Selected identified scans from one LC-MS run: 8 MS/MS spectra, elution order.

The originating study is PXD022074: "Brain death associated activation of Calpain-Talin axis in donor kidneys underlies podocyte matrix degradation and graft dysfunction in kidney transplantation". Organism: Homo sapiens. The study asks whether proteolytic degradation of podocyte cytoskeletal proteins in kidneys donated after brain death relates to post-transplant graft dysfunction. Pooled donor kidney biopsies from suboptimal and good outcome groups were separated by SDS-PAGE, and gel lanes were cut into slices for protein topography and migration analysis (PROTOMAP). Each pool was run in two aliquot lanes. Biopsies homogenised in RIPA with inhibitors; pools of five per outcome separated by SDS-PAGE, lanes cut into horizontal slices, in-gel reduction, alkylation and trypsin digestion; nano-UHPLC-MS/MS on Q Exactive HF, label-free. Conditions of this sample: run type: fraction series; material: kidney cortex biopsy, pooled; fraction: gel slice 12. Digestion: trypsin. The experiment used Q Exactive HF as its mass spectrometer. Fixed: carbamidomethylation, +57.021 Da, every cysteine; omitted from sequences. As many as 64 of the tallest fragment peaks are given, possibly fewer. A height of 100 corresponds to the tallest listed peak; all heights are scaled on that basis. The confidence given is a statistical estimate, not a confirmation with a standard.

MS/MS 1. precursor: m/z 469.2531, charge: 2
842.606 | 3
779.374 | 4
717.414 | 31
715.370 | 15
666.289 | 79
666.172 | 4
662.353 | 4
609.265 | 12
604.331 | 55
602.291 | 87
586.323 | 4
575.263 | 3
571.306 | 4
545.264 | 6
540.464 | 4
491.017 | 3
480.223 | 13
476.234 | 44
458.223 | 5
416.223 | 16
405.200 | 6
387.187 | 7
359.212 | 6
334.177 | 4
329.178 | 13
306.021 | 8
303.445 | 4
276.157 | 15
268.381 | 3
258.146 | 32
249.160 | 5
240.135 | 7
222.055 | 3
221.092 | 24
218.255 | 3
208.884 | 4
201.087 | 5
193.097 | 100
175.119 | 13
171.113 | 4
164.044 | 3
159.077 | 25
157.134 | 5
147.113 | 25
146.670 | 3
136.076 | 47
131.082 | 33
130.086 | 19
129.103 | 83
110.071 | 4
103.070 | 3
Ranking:
1. GYIKAEEK (confidence 99%)
Elemental formula: C42H68N10O14
Explained peaks: 129.103 y1-H2O, 130.086 y1-NH3, 136.076 Imm-Y, 147.113 y1, 193.097 a2, 201.087 internal AE, 221.092 b2, 258.146 y2-H2O, 276.157 y2, 334.177 b3, 359.212 y6 2+, 387.187 y3-H2O, 405.200 y3, 458.223 y4-H2O, 476.234 y4, 586.323 y5-H2O, 604.331 y5, 662.353 b6, 717.414 y6

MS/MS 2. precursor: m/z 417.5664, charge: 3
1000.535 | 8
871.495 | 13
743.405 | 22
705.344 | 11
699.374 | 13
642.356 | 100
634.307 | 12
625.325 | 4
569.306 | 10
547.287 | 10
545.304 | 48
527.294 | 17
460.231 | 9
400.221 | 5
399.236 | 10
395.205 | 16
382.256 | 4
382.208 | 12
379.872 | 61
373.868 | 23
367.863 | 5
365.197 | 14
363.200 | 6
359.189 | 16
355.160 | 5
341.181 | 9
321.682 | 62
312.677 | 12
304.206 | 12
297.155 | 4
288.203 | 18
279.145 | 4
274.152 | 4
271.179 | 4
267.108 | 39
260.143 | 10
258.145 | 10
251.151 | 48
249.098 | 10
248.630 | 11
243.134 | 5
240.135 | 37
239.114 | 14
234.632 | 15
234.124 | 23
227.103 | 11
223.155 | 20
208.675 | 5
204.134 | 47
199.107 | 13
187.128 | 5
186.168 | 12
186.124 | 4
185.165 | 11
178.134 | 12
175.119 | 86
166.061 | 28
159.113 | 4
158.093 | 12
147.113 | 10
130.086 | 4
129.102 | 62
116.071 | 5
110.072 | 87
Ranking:
1. LHEKTPEQLR (confidence 99%)
Elemental formula: C54H91N17O17
Explained peaks: 110.072 Imm-H, 158.093 y1-NH3, 175.119 y1, 199.107 internal TP, 223.155 a2, 227.103 internal PE, 239.114 internal HE-CO, 240.135 internal EK-H2O, 249.098 internal HE-H2O, 251.151 b2, 258.145 internal EK, 267.108 internal HE, 271.179 y2-NH3, 288.203 y2, 312.677 y5-H2O 2+, 321.682 y5 2+, 355.160 internal PEQ, 363.200 y6-H2O 2+, 379.872 y9 3+, 395.205 internal HEK, 399.236 y3-NH3, 527.294 y4-H2O, 545.304 y4, 569.306 y9 2+, 625.325 y5-NH3, 642.356 y5, 743.405 y6, 871.495 y7, 1000.535 y8

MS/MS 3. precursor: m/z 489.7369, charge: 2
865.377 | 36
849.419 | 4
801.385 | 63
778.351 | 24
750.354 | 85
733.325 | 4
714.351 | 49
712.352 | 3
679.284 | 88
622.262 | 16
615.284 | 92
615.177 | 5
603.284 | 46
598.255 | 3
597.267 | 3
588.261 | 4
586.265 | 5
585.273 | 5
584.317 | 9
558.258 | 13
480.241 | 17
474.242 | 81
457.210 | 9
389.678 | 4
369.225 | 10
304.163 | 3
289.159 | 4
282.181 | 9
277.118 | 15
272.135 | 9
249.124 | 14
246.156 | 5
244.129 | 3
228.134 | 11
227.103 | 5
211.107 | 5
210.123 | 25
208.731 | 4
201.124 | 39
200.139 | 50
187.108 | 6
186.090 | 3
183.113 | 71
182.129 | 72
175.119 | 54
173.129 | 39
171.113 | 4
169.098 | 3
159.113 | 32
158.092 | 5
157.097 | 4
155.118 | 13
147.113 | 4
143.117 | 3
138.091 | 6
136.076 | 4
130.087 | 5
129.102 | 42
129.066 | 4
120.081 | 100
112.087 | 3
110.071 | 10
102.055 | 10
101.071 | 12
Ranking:
1. ISVGGNM[Oxidation]ER (confidence 99%)
Elemental formula: C38H67N13O15S
Explained peaks: 102.055 Imm-E, 112.087 Imm-R-NH3, 158.092 y1-NH3, 173.129 a2, 175.119 y1, 183.113 b2-H2O, 201.124 b2, 244.129 internal SVG, 282.181 b3-H2O, 304.163 y2, 389.678 y7 2+, 615.284 y6-CH4SO, 622.262 y5, 679.284 y6, 714.351 y7-CH4SO, 778.351 y7, 801.385 y8-CH4SO, 865.377 y8

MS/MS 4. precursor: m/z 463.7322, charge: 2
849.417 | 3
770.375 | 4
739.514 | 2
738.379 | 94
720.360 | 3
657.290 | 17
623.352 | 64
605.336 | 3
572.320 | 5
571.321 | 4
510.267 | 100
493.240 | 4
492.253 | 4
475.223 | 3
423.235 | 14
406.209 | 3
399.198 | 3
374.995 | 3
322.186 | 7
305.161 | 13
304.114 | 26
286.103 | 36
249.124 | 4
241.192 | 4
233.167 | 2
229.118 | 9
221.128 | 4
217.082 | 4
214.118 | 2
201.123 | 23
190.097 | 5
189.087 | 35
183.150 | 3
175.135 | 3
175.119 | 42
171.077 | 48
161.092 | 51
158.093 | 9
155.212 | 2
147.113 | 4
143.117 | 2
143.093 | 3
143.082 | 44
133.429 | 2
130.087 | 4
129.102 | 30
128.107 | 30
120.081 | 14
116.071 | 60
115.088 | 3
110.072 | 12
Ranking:
1. STDISTFR (confidence 99%)
Elemental formula: C39H63N11O15
Explained peaks: 120.081 Imm-F, 158.093 y1-NH3, 161.092 a2, 171.077 b2-H2O, 175.119 y1, 189.087 b2, 201.123 internal IS, 217.082 internal TD, 221.128 internal TF-CO, 229.118 internal DI, 249.124 internal TF, 286.103 b3-H2O, 304.114 b3, 305.161 y2-NH3, 322.186 y2, 406.209 y3-NH3, 423.235 y3, 492.253 y4-H2O, 493.240 y4-NH3, 510.267 y4, 605.336 y5-H2O, 623.352 y5, 738.379 y6

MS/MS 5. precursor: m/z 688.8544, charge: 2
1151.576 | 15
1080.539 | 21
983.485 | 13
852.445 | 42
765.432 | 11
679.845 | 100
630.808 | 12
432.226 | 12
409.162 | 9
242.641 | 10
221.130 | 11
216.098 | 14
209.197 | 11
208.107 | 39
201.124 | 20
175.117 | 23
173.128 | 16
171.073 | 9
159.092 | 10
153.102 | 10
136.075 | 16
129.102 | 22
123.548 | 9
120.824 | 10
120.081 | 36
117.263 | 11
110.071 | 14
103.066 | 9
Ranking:
1. QPAPMSTVLYNR (confidence 99%)
Elemental formula: C60H97N17O18S
Explained peaks: 136.075 Imm-Y, 175.117 y1, 208.107 b2-H2O, 679.845 precursor-H2O 2+, 852.445 y7, 983.485 y8, 1080.539 y9, 1151.576 y10

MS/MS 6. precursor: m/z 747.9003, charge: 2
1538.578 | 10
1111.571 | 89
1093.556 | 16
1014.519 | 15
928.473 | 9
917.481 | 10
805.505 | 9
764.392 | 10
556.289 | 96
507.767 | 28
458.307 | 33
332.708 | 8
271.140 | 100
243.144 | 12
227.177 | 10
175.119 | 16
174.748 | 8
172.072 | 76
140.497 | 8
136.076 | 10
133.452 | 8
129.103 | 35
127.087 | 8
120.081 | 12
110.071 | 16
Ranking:
1. GNVLPPGTEGDIGIR (confidence 99%)
Elemental formula: C64H107N19O22
Explained peaks: 172.072 b2, 175.119 y1, 243.144 a3, 271.140 b3, 458.307 y4, 507.767 y10 2+, 556.289 y11 2+, 1014.519 y10, 1093.556 y11-H2O, 1111.571 y11

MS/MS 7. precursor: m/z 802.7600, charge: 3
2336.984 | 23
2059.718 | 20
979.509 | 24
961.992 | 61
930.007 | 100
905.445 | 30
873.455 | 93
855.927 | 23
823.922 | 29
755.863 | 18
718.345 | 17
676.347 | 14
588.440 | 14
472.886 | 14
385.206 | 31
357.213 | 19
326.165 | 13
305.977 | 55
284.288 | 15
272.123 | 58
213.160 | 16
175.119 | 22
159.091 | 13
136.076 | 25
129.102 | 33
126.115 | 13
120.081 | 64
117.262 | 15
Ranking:
1. VGDLVIVVTGWRPGSGYTNIM[Oxidation]R (confidence 90%)
Elemental formula: C107H172N30O31S
Explained peaks: 129.102 a2, 136.076 Imm-Y, 159.091 Imm-W, 175.119 y1, 272.123 b3, 357.213 a4, 385.206 b4, 718.345 y12-H2O 2+, 755.863 y13 2+, 823.922 y15-CH4SO 2+, 855.927 y15 2+, 873.455 y16-CH4SO 2+, 905.445 y16 2+, 961.992 y17 2+

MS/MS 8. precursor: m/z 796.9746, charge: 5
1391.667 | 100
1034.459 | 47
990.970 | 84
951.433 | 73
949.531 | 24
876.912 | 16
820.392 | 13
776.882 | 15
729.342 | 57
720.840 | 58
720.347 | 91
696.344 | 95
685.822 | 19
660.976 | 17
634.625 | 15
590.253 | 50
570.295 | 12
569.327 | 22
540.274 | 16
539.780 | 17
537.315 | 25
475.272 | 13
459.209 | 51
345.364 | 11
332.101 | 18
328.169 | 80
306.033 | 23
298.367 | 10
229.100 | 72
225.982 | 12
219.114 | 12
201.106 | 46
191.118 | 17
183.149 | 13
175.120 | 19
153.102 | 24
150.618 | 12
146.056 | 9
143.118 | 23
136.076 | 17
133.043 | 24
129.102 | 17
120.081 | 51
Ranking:
1. AFITHAGSHGVYESICNGVPMVMMPLFGDQMDNAKR (confidence 90%)
Elemental formula: C172H266N48O51S5
Explained peaks: 120.081 Imm-F, 133.043 Imm-C(cam), 136.076 Imm-Y, 175.120 y1, 191.118 a2, 201.106 b2-H2O, 219.114 b2, 229.100 internal PM, 328.169 internal VPM, 332.101 internal CNG, 459.209 internal PMVM, 539.780 b11 2+, 570.295 b5, 590.253 internal PMVMM, 634.625 b18 3+, 660.976 y17 3+, 685.822 b13 2+, 696.344 y12 2+, 720.347 b14-H2O 2+, 729.342 b14 2+, 776.882 b15-H2O 2+, 820.392 b23 3+, 876.912 y15 2+, 951.433 b18 2+, 990.970 y17 2+, 1034.459 y9, 1391.667 y12